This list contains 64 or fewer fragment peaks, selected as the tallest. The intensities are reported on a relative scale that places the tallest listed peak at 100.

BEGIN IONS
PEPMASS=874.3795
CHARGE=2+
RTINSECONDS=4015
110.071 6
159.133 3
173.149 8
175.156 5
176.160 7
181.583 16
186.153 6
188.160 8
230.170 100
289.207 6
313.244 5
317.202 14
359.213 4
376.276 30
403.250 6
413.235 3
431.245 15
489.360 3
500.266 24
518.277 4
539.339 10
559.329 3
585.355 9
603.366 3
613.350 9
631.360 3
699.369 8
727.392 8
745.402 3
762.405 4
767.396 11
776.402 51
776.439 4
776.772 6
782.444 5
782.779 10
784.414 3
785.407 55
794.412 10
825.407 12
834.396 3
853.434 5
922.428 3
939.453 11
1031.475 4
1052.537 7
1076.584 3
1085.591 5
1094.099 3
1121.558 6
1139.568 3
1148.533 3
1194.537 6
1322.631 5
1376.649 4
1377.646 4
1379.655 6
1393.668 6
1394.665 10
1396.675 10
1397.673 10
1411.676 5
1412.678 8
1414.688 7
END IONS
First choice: [TMT6plex]-SNS[Phospho]LNGS[Phospho]C[Carbamidomethyl]YK[TMT6plex]
Confidence: 0.99
Next best: none
Formula: C61[13C]8H114N16[15N]2O28P2S
Error: -0.6 ppm
Matched intensity: 40%
Bonds covered: 5 of 9
Source protein: Inner membrane complex protein (PF3D7_1345600, A0A5K1K8Y1)
Fragment matches: 230.170 = cleaved tag, 289.207 = a1, 317.202 = b1, 376.276 = y1, 403.250 = a2, 413.235 = b2-H2O, 431.245 = b2, 500.266 = b3-H3PO4, 539.339 = y2, 613.350 = b4-H3PO4, 699.369 = y3, 727.392 = b5-H3PO4, 784.414 = b6-H3PO4, 939.453 = y6-H3PO4, 1052.537 = y7-H3PO4

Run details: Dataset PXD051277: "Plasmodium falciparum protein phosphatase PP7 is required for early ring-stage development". This sample is of Plasmodium falciparum 3D7 origin. Sample details: strain: 3D7 DiCre PP7-HA:loxP; material: schizonts (saponin-lysed parasite pellet); medium: RPMI 1640 with Albumax II in human erythrocytes; extract: SMOAC phosphopeptide enrichment, basic reversed-phase fractionation; tmt channels: vehicle (DMSO) vs rapamycin-induced PP7 disruption, 5 each; fraction: fraction 4. Proteolysis was carried out with trypsin. Spectra were recorded on Orbitrap Eclipse using HCD fragmentation.